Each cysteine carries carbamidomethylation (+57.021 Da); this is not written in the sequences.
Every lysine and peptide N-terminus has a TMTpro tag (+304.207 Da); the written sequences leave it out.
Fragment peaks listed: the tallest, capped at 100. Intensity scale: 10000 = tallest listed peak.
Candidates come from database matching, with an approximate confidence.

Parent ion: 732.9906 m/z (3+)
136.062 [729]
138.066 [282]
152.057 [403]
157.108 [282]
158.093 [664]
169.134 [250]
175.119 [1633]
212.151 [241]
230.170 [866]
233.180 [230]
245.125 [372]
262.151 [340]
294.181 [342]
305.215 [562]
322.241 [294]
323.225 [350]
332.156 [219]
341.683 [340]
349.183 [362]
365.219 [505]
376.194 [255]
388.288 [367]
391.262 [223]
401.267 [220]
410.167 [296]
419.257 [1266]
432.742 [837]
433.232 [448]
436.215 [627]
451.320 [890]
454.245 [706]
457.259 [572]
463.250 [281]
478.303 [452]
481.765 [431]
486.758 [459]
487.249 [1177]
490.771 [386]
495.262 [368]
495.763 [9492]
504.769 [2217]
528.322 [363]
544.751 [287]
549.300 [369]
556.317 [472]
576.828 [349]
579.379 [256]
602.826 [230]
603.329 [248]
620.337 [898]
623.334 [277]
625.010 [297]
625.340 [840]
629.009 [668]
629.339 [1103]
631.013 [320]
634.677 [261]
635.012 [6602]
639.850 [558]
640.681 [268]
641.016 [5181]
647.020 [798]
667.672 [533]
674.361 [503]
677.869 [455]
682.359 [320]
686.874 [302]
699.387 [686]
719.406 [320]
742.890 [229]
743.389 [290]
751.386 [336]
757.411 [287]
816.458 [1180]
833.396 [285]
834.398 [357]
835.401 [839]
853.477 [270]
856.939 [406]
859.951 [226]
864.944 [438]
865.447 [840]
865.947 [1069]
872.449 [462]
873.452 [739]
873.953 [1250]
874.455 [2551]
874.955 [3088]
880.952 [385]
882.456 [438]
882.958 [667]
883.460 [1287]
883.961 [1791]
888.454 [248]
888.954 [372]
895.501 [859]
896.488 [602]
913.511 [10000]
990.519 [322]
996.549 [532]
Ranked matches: {"NHS(+79.97)GS(+79.97)RT(+79.97)PPVALSSSR": "98%"}
Monoisotopic mass: 2195.9452 Da
Error: +2.2 ppm
Protein match: Serine/arginine repetitive matrix protein 2 (Srrm2, Q8BTI8)
Position in protein: 2050-2065
Neutral mass: 2195.950 Da
Fragment ions:
ion	m/z
y9	913.511
y1	175.119
b1	419.257
y8	816.458
y6	620.337
y9-H2O	895.501
b3-H3PO4	625.340
y1-NH3	158.093
y4	436.215
y9-NH3	896.488
y9(2+)	457.259
cleaved tag	305.215
y10-H3PO4	996.549
internal PPVA	365.219
b2	556.317
internal PPVAL	478.303
y2-NH3	245.125
y5	549.300
a2	528.322
y3	349.183
y11-H3PO4(2+)	576.828
internal PPV	294.181
y2	262.151
b4-H3PO4(2+)	341.683
y7	719.406
b4-H3PO4	682.359
y1-H2O	157.108
a1	391.262
y3-NH3	332.156

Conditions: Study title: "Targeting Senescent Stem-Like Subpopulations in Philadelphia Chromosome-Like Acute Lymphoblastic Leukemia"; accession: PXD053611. Sample source (organism): Mus musculus. Sample conditions: run type: fraction series; material: leukemia cells from xenograft; health: CRLF2-rearranged Ph-like B-cell acute lymphoblastic leukemia; treatment: ruxolitinib in vivo; extract: TiO2 phosphopeptide enrichment; mixed channels: ruxolitinib 0, 3, 7, 28, 56 days in two xenograft models; fraction: 15. Digested with trypsin. MS instrument: Q Exactive HF | fragmentation: HCD.